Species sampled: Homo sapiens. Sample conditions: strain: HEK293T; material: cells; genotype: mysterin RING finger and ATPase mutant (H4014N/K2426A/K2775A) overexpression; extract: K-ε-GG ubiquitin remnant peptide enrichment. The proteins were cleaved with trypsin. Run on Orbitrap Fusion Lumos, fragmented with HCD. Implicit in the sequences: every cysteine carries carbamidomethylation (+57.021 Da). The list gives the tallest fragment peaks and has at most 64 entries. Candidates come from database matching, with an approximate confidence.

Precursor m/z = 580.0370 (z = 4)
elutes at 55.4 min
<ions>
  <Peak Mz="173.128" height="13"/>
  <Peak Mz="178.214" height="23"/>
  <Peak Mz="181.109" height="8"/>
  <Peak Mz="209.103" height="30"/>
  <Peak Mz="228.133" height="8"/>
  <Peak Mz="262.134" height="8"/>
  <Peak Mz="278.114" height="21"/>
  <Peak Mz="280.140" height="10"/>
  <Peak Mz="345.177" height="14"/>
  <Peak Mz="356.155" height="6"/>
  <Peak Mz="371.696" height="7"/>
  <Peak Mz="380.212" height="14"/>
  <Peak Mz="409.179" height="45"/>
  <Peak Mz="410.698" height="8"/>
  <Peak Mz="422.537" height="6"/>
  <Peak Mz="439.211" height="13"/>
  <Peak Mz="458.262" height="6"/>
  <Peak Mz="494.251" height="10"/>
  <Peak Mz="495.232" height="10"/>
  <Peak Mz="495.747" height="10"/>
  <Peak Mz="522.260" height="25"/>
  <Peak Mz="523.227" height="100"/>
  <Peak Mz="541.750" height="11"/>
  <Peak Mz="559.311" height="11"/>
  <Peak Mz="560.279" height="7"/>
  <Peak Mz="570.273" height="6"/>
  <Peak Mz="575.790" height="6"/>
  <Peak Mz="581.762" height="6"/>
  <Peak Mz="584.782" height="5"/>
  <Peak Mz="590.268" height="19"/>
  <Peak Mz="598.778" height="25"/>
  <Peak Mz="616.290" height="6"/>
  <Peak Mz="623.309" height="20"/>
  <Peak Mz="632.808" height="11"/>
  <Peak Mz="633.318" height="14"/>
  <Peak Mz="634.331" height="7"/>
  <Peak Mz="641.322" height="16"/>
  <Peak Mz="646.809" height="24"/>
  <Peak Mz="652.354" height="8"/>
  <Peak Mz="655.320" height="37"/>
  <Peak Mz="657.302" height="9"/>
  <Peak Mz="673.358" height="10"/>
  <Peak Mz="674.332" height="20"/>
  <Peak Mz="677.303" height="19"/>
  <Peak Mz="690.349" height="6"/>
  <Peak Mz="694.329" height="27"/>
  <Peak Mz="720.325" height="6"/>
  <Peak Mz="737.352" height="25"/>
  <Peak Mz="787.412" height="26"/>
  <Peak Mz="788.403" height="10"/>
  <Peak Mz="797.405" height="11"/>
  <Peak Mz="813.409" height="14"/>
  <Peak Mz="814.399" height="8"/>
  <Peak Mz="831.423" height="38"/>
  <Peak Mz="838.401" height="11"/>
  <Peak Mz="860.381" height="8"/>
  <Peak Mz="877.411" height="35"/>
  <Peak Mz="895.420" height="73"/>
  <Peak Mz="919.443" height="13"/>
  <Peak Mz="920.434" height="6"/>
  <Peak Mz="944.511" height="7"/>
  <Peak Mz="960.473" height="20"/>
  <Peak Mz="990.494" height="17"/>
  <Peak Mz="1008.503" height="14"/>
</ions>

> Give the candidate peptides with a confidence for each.
1. HAAENPGK[+114.0429]YNILGTNTIM[+15.9949]DK [99%]

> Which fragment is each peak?
y4 522.26; y5 623.31; y6 737.35; y7 838.40; y8 895.42; y9 1008.50; b2 209.10; b3 280.14; b4 409.18; b5 523.23; b7 677.30; b8 919.44; b9²⁺ 541.75; b10²⁺ 598.78; b11²⁺ 655.32; y3-CH4SO 345.18; y4-CH4SO 458.26; y5-CH4SO 559.31; y6-CH4SO 673.36; y6-NH3 720.33; y7-H2O²⁺ 410.70; y8-CH4SO 831.42; y8-H2O 877.41; y8-H2O²⁺ 439.21; y9-CH4SO 944.51; y9-H2O 990.49; y9-H2O²⁺ 495.75; b3-H2O 262.13; b10-NH3²⁺ 590.27; b11-NH3²⁺ 646.81; a2 181.11; a5 495.23; internal-NI 228.13; internal-YN 278.11; internal-PGK[+114.0429]YN 674.33; internal-PGK[+114.0429]YNI 787.41